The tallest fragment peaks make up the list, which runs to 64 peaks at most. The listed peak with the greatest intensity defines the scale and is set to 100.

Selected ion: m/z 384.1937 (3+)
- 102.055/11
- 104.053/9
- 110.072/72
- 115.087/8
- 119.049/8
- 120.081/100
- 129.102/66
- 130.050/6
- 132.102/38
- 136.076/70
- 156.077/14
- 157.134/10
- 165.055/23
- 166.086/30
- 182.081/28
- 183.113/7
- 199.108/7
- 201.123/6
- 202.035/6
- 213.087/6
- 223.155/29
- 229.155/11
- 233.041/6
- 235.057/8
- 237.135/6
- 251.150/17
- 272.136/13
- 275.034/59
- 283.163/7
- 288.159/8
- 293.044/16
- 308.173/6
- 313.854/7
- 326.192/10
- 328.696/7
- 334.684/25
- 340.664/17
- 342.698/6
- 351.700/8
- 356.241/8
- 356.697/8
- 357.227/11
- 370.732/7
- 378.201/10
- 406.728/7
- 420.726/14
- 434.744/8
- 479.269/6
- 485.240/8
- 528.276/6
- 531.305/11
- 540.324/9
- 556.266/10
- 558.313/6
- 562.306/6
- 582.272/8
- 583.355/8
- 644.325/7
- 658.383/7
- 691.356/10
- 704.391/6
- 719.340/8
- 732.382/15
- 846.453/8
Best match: HIGTRFQEY (90%)
Formula: C52H75N15O15
Monoisotopic mass: 1149.5567 Da
Precursor error: +2.2 ppm
Matched intensity: 37%
Cleavages seen: 6 of 8
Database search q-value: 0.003
Explained peaks:
182.081 y1
251.150 b2
308.173 b3
283.163 b5^2
356.697 b6^2
420.726 b7^2
485.240 b8^2
223.155 a2
102.055 imm E
110.072 imm H
120.081 imm F
136.076 imm Y

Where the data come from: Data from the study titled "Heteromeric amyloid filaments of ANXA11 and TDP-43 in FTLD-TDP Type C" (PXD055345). Sample species: Homo sapiens. Conditions of this sample: material: prefrontal cortex, sarkosyl-insoluble filament extract; clinical group: FTLD-TDP type C; extract: sarkosyl-insoluble, chymotrypsin digest; fraction: 3. The sample was digested using chymotrypsin. MS/MS on Q Exactive Plus, fragmentation by HCD.